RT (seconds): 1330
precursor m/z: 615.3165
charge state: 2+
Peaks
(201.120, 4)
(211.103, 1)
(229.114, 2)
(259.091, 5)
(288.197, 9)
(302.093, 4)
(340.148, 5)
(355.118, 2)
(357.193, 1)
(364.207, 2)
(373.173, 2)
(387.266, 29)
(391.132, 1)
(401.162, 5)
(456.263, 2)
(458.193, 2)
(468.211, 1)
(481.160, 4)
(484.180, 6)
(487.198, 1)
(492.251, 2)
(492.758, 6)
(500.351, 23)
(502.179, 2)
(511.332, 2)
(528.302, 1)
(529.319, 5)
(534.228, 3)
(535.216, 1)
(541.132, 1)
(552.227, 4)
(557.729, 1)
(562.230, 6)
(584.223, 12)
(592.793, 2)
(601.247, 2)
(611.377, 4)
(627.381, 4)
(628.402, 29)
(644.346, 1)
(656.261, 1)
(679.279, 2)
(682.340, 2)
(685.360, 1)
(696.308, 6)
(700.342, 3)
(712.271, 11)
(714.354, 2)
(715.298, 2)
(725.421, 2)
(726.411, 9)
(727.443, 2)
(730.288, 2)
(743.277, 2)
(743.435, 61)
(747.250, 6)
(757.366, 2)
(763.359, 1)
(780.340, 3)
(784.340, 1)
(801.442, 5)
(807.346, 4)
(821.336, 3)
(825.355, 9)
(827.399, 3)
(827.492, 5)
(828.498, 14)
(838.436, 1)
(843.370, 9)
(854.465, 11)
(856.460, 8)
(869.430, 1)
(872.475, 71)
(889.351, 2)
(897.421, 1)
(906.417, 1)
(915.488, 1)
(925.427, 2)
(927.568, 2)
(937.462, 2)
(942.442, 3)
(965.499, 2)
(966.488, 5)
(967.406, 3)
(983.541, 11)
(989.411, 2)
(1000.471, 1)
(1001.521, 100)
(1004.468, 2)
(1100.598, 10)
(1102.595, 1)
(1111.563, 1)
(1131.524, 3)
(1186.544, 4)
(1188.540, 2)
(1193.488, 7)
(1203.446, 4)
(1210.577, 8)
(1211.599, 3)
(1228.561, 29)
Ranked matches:
1) EVEEDQIVIR, 99%
Modifications: none | Chemical formula: C52H88N14O20 | Intensity explained: 64% | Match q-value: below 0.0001 | Source protein: DUF8035 domain-containing protein (PDIGIT_LOCUS14314, A0A9W4UQI3) | Residues the ladder does not order: I9-R10
Assignments: a2 = 201.120 | b2-H2O = 211.103 | b2 = 229.114 | internal EE = 259.091 | y2 = 288.197 | b3-H2O = 340.148 | y3 = 387.266 | b4 = 487.198 | y8-H2O++ = 492.251 | y8-NH3++ = 492.758 | y4 = 500.351 | b5-H2O = 584.223 | y5-NH3 = 611.377 | y5 = 628.402 | b6-H2O = 712.271 | y6-H2O = 725.421 | y6-NH3 = 726.411 | b6 = 730.288 | y6 = 743.435 | b7-H2O = 825.355 | b7 = 843.370 | y7-H2O = 854.465 | y7 = 872.475 | b8-NH3 = 925.427 | b8 = 942.442 | y8 = 1001.521 | y9 = 1100.598

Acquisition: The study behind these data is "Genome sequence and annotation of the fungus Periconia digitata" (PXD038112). The sample is from Periconia digitata. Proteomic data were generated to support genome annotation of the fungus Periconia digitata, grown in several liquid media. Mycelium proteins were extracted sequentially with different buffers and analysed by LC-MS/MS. Experimental condition: strain: Y3 (CNCM I-4278); material: mycelium. Protease used: trypsin. Which instrument? timsTOF Pro.